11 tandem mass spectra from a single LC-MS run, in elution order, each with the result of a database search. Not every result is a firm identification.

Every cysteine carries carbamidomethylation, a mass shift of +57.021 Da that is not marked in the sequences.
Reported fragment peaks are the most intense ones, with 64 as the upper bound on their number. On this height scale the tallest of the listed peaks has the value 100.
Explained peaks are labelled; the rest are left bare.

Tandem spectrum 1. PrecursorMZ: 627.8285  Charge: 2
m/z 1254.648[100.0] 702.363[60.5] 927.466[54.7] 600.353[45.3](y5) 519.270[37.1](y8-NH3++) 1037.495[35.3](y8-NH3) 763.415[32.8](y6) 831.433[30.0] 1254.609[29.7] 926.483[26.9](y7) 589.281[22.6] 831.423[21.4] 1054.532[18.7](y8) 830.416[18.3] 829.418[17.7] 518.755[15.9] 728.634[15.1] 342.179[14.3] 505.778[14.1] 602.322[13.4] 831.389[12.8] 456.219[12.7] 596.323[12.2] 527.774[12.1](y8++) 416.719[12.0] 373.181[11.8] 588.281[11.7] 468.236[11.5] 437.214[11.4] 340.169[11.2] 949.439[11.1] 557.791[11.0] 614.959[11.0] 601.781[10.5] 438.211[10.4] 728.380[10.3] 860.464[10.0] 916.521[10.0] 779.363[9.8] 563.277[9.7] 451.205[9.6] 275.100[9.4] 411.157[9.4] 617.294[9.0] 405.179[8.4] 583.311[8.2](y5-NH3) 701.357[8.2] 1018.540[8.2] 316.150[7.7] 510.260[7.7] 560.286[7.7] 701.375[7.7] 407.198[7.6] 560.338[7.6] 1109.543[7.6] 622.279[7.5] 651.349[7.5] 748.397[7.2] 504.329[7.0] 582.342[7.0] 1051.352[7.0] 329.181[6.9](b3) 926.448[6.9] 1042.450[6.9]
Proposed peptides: {"SIQYYPNNKK": "high"}

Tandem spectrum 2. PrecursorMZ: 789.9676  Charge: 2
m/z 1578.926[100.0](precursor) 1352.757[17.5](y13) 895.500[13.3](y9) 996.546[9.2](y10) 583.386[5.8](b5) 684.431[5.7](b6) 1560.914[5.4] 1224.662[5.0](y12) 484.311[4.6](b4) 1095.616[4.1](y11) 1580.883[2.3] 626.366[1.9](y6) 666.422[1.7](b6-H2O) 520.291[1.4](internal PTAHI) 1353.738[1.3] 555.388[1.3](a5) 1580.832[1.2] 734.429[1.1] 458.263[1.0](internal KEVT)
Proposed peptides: {"LLKEVTPTAHIAASK": "high"}

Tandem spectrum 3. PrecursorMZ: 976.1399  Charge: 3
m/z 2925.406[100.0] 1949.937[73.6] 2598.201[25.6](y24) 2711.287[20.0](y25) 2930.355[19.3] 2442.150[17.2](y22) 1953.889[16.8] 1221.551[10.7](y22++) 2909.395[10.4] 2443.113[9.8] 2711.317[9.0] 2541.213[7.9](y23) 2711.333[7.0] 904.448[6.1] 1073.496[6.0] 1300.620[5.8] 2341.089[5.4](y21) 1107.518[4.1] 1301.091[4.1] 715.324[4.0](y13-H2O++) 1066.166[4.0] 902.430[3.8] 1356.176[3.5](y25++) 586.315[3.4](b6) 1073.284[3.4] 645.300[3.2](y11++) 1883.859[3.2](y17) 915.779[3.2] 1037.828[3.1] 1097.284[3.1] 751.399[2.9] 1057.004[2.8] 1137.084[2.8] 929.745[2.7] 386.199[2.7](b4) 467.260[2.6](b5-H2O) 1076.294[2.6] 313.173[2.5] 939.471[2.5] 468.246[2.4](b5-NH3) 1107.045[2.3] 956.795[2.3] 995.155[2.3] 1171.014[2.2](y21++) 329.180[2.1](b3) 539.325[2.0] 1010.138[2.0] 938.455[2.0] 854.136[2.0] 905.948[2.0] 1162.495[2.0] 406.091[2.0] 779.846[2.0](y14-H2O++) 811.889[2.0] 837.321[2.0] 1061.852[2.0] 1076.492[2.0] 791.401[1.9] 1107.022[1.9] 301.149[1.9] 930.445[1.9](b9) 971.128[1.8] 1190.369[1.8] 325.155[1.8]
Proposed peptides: {"NTIGVTETNLGIHEGTPEEGEKNTEEK": "high"}

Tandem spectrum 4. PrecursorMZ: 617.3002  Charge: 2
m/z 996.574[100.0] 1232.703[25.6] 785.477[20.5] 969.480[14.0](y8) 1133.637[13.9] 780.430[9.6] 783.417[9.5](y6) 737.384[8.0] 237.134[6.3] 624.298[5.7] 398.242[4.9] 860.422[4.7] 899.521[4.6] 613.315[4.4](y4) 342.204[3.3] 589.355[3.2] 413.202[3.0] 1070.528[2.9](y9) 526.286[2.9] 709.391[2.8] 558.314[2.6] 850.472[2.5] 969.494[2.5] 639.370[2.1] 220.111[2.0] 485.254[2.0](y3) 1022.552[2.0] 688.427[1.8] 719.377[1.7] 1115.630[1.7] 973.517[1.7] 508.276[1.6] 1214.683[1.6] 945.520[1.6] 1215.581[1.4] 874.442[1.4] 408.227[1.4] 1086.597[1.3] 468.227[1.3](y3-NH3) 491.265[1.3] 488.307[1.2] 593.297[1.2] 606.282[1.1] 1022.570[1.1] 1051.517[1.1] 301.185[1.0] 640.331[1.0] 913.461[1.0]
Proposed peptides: {"YTGEGIQYFR": "high"}
Looks chimeric with: VHPNPVTDILK (2+, m/z 616.85): 237.134 (b2); 488.307 (y4); 589.355 (y5); 688.427 (y6); 785.477 (y7); 899.521 (y8); 973.517 (b9); 996.574 (y9); 1086.597 (b10); 1133.637 (y10)

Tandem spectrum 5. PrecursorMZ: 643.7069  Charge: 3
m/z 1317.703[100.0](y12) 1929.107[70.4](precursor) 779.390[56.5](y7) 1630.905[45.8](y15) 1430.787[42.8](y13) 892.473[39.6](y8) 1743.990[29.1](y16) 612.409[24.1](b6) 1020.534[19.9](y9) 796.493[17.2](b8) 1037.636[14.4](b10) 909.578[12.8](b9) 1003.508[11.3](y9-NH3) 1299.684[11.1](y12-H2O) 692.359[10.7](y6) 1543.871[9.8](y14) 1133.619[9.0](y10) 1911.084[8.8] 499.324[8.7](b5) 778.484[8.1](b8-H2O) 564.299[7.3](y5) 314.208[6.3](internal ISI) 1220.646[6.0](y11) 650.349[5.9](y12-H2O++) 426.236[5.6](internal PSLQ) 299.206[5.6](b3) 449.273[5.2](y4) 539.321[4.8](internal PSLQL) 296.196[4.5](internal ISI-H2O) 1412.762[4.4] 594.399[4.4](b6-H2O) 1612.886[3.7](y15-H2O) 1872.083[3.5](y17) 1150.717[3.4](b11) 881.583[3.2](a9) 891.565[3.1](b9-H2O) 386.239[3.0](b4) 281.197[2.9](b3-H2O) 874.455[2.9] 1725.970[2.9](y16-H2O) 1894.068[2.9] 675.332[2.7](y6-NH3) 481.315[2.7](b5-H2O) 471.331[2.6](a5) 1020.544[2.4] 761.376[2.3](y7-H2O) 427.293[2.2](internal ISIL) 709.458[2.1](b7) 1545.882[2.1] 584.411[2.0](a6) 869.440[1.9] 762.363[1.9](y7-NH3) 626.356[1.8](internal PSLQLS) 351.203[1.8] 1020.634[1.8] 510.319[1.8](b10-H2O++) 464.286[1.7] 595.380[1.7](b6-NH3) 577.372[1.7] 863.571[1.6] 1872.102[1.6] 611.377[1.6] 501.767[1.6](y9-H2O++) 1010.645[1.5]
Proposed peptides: {"GKISILPSLQLSQDSSKK": "very high"}

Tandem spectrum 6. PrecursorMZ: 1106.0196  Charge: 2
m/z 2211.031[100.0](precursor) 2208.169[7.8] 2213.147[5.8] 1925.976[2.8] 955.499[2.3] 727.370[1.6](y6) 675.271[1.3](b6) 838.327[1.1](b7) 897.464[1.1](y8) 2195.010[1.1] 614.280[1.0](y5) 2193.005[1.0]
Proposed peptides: {"GYTSHEYFSEIGIIHMNGR": "high"}

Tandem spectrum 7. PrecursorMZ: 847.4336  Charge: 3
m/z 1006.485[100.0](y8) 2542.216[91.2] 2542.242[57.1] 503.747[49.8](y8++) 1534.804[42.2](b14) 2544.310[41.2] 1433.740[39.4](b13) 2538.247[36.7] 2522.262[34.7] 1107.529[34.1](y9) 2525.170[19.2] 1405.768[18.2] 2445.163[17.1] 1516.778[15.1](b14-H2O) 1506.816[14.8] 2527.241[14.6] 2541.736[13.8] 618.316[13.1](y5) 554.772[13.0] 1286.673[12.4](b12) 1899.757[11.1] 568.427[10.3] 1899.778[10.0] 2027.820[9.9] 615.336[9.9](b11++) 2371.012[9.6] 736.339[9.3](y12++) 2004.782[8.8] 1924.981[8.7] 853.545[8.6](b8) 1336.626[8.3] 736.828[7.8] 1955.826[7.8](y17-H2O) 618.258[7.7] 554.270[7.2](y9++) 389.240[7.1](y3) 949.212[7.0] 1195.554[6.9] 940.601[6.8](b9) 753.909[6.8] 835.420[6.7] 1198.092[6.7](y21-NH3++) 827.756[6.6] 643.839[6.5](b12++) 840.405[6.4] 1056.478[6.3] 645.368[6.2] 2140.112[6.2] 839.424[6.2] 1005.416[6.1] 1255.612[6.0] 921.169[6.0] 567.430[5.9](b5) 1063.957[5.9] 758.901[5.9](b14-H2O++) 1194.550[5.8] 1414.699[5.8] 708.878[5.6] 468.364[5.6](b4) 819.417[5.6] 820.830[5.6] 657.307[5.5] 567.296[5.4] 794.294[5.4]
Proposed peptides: {"KILIVNTASECGFTPQYNDLEK": "very high"}

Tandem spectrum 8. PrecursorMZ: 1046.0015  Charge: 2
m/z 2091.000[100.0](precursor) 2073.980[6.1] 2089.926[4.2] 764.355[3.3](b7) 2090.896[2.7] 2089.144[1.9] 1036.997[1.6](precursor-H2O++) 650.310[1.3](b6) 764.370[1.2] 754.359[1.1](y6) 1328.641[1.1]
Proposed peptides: {"GKDVSYNPDTFIYEIDSK": "low"}

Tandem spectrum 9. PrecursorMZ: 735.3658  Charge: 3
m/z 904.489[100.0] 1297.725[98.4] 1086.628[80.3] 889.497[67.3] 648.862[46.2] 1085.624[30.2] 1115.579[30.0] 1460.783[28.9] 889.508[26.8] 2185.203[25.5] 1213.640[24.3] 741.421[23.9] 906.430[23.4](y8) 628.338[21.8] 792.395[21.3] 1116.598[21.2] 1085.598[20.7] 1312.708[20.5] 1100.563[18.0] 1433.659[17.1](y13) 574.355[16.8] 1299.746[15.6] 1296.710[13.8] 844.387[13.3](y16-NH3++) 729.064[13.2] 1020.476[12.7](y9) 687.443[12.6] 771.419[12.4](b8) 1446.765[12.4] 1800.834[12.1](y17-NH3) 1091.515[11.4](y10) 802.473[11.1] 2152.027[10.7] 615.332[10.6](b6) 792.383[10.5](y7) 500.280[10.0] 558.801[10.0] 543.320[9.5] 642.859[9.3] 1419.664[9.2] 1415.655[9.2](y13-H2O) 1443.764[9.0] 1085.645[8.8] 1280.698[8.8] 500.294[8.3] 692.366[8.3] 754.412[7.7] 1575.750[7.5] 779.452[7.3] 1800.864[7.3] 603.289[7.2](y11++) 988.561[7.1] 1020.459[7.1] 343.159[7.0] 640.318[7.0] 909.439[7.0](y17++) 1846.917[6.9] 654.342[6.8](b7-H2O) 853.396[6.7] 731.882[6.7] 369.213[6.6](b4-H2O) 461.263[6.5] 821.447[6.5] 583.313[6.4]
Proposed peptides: {"LSSVLDGVLDNANNGWESVSK": "high"}

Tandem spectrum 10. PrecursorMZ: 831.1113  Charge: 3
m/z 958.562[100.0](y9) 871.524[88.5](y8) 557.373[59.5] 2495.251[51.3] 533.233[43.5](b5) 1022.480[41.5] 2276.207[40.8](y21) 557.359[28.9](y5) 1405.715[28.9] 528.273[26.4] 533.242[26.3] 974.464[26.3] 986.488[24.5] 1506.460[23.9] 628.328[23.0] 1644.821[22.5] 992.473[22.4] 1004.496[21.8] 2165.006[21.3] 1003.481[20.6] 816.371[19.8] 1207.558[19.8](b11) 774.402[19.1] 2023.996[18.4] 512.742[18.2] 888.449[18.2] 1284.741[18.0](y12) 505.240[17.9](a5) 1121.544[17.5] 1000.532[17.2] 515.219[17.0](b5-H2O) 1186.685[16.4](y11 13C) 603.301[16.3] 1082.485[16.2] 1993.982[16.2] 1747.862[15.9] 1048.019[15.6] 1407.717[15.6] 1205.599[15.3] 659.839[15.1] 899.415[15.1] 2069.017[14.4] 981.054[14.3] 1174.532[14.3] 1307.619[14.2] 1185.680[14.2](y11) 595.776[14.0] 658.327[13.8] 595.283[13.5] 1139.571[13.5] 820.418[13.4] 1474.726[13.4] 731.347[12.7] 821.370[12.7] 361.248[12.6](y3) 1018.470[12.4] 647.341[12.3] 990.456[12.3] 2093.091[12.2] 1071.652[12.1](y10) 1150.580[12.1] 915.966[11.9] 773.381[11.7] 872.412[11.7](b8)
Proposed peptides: {"TNPGYPIEYTAVNISSNLPVTIK": "high"}

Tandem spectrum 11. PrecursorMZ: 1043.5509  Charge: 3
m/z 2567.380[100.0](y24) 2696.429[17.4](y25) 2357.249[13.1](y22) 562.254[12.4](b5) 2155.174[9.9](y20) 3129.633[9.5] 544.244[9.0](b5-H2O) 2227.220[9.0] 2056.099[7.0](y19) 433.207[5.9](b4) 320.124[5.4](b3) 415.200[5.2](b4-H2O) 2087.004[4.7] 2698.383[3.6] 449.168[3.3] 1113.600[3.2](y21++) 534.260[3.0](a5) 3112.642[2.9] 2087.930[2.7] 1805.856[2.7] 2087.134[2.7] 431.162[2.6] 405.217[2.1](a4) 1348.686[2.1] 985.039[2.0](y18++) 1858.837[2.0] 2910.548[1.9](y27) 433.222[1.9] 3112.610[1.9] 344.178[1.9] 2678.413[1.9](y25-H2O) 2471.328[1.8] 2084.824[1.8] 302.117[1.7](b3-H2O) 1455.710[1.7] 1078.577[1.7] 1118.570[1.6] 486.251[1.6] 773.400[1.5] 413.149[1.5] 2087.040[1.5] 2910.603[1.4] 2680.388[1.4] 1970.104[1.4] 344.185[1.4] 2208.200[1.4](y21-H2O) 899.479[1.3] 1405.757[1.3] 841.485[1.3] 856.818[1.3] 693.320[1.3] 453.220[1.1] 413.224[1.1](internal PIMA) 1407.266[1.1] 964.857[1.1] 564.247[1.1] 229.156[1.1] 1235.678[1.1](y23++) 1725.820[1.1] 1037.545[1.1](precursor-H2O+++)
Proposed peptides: {"SMTIEPIMAVSPTLILASEKDINPELMGK": "high"}

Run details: Sampled organism(s): Chryseobacterium nematophagum. Experimental condition: material: culture supernatant (secreted proteins); genotype: wild type; time: overnight culture; extract: TCA precipitation. Digest: trypsin. Tandem mass spectra were obtained on timsTOF HT.